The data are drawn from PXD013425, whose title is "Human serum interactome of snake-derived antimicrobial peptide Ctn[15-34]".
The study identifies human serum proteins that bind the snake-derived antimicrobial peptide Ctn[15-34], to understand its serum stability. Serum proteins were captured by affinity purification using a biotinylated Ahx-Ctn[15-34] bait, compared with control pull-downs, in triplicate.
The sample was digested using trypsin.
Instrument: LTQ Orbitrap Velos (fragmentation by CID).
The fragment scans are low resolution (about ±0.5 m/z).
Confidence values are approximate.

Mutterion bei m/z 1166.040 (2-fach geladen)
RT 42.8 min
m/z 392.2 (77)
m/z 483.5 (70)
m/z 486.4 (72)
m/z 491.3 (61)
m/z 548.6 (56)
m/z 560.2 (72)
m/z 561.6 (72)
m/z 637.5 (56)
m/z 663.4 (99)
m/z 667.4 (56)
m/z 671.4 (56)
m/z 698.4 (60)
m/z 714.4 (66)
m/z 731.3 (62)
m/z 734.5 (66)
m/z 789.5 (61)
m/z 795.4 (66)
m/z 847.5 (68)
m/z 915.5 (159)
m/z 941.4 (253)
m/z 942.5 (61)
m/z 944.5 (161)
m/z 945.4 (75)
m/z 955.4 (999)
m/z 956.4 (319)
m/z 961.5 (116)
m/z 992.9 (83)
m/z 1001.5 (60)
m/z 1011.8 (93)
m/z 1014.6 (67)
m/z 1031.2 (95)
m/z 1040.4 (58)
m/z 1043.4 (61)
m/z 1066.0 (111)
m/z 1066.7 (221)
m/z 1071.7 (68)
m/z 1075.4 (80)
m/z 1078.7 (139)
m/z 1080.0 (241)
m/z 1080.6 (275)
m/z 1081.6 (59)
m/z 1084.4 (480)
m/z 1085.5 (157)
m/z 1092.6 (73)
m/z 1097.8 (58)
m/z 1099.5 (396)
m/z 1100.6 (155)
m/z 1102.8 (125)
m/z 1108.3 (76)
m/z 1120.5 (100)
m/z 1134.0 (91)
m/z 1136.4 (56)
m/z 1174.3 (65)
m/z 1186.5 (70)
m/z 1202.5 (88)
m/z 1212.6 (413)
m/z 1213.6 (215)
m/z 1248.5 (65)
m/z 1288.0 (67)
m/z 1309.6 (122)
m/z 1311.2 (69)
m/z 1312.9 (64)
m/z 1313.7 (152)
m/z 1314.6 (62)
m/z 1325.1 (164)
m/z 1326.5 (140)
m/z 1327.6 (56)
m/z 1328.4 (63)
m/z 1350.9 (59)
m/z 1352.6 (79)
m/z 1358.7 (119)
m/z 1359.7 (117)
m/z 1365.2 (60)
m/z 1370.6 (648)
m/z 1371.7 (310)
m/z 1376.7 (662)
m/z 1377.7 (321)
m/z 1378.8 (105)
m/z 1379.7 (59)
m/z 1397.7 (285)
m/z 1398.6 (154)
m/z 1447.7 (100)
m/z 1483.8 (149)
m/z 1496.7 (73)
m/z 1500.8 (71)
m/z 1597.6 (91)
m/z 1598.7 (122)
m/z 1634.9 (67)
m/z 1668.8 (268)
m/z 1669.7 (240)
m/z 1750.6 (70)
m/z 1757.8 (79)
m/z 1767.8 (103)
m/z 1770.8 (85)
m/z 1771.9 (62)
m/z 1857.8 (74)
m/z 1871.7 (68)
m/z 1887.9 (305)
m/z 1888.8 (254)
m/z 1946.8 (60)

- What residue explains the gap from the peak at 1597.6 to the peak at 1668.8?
  The gap amounts to 71.2; the matching residue is alanine (A) at residue mass 71.0.

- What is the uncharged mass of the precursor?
  2330.065 Da, calculated as (m/z − 1.00728) × 2.

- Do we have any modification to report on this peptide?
  Yes. Modification(s): carbamidomethylation on C15.

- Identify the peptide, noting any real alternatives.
  GDMFLVANLGTKEPC[Carbamidomethyl]HSSDPR
How sure: 0.90

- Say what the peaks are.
  - 663.4: b6+
- 698.4: y6+
- 734.5: b7+
- 944.5: b9-NH3+
- 945.4: b9-NH3+ isotope
- 955.4: y8+
- 956.4: y8+ isotope
- 961.5: b9+
- 1001.5: b10-NH3+
- 1014.6: y18++
- 1080.0: y19++
- 1084.4: y9+
- 1085.5: y9+ isotope
- 1212.6: y10+
- 1213.6: y10+ isotope
- 1313.7: y11+
- 1314.6: y11+ isotope
- 1352.6: y12-H2O+
- 1358.7: b13-H2O+
- 1370.6: y12+
- 1371.7: y12+ isotope
- 1376.7: b13+
- 1377.7: b13+ isotope
- 1483.8: y13+
- 1597.6: y14+
- 1668.8: y15+
- 1669.7: y15+ isotope
- 1767.8: y16+
- 1770.8: b16+
- 1771.9: b16+ isotope
- 1857.8: b17+

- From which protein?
  Biotinidase (BTD, P43251), residues 165 to 185.

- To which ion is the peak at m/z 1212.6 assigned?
  m/z 1212.6: y10+, the last 10 residues (KEPCHSSDPR), charge 1+.

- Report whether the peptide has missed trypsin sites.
  Missed cleavages: 1; C-terminal to K12.

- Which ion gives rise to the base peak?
  For m/z 955.4, the assignment is y8+: the last 8 residues (PCHSSDPR), charge 1+.